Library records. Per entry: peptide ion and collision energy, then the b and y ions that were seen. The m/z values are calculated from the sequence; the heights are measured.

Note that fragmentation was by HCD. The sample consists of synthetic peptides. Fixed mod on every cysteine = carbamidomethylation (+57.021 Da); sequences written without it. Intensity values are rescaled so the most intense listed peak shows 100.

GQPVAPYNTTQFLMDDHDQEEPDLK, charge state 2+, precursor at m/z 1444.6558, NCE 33
186.087,52.1% <b2>
260.197,43.7% <y2>
283.140,38.2% <b3>
382.208,21.2% <b4>
472.277,100.0% <y4>
730.362,22.8% <y6>
1088.479,17.5% <y18++>
1110.506,42.3% <y9>
1225.533,30.3% <y10>
1340.560,20.1% <y11>
1471.601,27.8% <y12>
1584.685,23.9% <y13>
1731.753,28.6% <y14>

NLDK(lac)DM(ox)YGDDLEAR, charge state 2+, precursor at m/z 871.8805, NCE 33
175.119,50.5% <y1>
228.134,52.2% <b2>
246.156,67.2% <y2>
343.161,16.4% <b3>
375.199,22.4% <y3>
488.283,43.4% <y4>
543.277,8.9% <b4>
603.310,48.0% <y5>
658.304,8.1% <b5>
718.337,25.9% <y6>
775.358,100.0% <y7>
814.859,28.2% <y13++>
938.421,81.6% <y8>
1085.457,31.8% <y9>
1200.484,56.0% <y10>
1400.600,9.9% <y11>
1515.627,19.4% <y12>

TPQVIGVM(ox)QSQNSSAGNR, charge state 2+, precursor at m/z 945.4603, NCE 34
175.119,32.8% <y1>
199.108,15.1% <b2>
289.162,9.2% <y2>
327.166,58.9% <b3>
346.183,31.9% <y3>
417.220,6.8% <y4>
426.235,100.0% <b4>
504.252,12.0% <y5>
539.319,10.8% <b5>
591.284,10.9% <y6>
705.327,14.7% <y7>
920.418,27.3% <y9>
1048.477,25.5% <y10>
1195.512,31.5% <y11>
1351.602,49.7% <y13>
1464.686,30.6% <y14>
1563.754,9.4% <y15>

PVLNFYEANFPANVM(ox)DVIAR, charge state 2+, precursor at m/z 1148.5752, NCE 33
175.119,22.2% <y1>
197.128,100.0% <b2>
246.156,17.9% <y2>
310.213,47.5% <b3>
359.240,13.4% <y3>
424.255,61.0% <b4>
458.309,63.8% <y4>
571.324,37.8% <b5>
573.336,14.5% <y5>
717.364,8.8% <y13++>
720.371,6.4% <y6>
734.387,11.8% <b6>
819.439,4.6% <y7>
863.417,10.4% <y15++>
863.430,10.4% <b7>
933.482,7.3% <y8>
934.467,11.9% <b8>
1004.519,9.3% <y9>
1048.510,7.9% <b9>
1101.572,98.9% <y10>
1195.578,8.1% <b10>
1248.641,25.0% <y11>
1362.683,25.8% <y12>
1363.668,21.6% <b12>
1433.721,26.2% <y13>
1562.763,19.9% <y14>
1725.827,12.1% <y15>

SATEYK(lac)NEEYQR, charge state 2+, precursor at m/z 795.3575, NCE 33
159.076,24.8% <b2>
175.119,31.9% <y1>
260.124,18.9% <b3>
303.178,19.4% <y2>
389.167,11.4% <b4>
466.241,28.2% <y3>
519.746,4.2% <y7++>
552.230,1.9% <b5>
595.283,34.8% <y4>
601.278,5.6% <y8++>
716.323,1.6% <y10++>
724.326,28.5% <y5>
752.346,10.6% <b6>
838.369,100.0% <y6>
1038.485,84.3% <y7>
1201.548,78.7% <y8>
1330.591,26.2% <y9>
1431.639,12.5% <y10>

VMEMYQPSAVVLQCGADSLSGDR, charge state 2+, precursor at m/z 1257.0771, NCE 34
175.119,45.8% <y1>
231.116,60.0% <b2>
360.159,85.5% <b3>
634.315,100.0% <y6>
877.401,39.3% <y9>
1037.432,40.0% <y10>
1037.443,40.0% <b9>
1165.490,45.7% <y11>
1278.574,47.9% <y12>
1377.643,40.7% <y13>
1731.833,85.6% <y17>